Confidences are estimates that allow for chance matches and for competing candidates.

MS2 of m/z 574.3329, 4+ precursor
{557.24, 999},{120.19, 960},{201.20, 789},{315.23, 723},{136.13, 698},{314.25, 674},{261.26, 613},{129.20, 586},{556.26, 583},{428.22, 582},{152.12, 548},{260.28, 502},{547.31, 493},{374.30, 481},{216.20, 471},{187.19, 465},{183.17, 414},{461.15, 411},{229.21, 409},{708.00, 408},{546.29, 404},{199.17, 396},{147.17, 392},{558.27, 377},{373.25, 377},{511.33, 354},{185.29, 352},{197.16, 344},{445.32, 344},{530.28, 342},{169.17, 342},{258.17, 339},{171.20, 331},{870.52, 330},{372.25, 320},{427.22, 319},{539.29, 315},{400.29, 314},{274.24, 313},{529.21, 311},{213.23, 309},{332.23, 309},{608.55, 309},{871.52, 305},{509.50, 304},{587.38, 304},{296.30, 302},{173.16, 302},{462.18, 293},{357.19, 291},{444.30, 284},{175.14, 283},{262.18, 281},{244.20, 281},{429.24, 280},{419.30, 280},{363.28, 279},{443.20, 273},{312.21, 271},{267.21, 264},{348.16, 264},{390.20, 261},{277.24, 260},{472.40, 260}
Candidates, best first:
  IDAATPVVLHFLM[Oxidation]PLIKPFR	0.90
Chemical formula: C110H176N26O25S | Theoretical neutral mass: 2293.3021 Da | Explained intensity: 19% | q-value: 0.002 | Taxon: Escherichia coli | Neutral mass: 2293.302 Da | Residues the ladder does not order: I1-D2, A3-L9, H10-M13, P14-I16, P18-F19
Peak labels: F immonium 120.19; a2 201.20; y4 547.31; b2 229.21; y11++ 708.00; y7 870.52; b10++ or y8++ 509.50; a5 444.30; y1 175.14; y3 419.30; b5 or y11+++ 472.40

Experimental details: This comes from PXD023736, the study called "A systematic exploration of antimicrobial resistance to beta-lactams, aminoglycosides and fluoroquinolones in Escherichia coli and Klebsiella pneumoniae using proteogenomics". The sample is from Escherichia coli. Recorded for this sample: material: cell pellet; medium: Mueller-Hinton II broth; time: overnight culture. Cleaved with trypsin. Instrument: Orbitrap Fusion Lumos, HCD. MS2 resolution: low (0.5 m/z tolerance).